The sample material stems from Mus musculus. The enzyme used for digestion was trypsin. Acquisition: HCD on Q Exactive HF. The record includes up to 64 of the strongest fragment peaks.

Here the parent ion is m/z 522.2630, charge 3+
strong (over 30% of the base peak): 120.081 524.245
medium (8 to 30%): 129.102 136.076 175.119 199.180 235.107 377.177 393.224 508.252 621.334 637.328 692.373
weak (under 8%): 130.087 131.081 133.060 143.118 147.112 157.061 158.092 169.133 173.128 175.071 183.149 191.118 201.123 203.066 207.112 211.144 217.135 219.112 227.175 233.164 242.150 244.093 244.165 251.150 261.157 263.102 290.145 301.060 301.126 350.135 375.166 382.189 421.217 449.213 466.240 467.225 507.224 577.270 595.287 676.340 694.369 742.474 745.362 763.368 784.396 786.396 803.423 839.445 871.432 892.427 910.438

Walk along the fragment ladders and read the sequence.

Neutral mass 1563.767 Da (precursor m/z 522.2630, 3+).

Reading from the C-terminal end, the y series starts at water plus a proton (19.018):
y1 175.119: +156.101 = R
y2 290.145: +115.026 = D
y3 377.177: +87.032 = S
y4 524.245: +147.068 = F
y5 637.328: +113.083 = L/I
y6 784.396: +147.068 = F
y7 871.432: +87.036 = S
The whole peptide (MH+) lies 693.34 above the last y ion, matching unidentified residues

b ions, from the N-terminus, starting at a proton (1.007):
b? 467.225: +466.218 = unidentified residues
b? 595.287: +128.062 = Q

The complement of y 871.432 lies 99.06 from b 595.287: V

What the steps support is <466.218>QVSFLFSDR; they leave the rest open. L stands for leucine or isoleucine, which have the same mass.

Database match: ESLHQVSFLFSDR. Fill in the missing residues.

- ESLH: calculated 466.218, observed 466.218
The peptide's calculated mass is 1563.768 Da.

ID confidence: firm
Annotated peaks: 175.12 y1; 290.15 y2; 377.18 y3; 524.25 y4; 637.33 y5; 784.40 y6; 871.43 y7; 467.23 b4; 595.29 b5; 158.09 y1-NH3; 507.22 y4-NH3; 449.21 b4-H2O; 577.27 b5-H2O; 676.34 b6-H2O; 763.37 b7-H2O; 382.19 b7-H2O 2+; 910.44 b8-H2O; 173.13 SL-CO internal; 175.07 SD-CO internal; 201.12 SL internal; 203.07 SD internal; 207.11 SF-CO internal; 233.16 FL-CO internal; 235.11 SF internal; 251.15 LH internal; 261.16 FL internal; 350.14 FSD internal; 466.24 SLHQ internal; 120.08 F immonium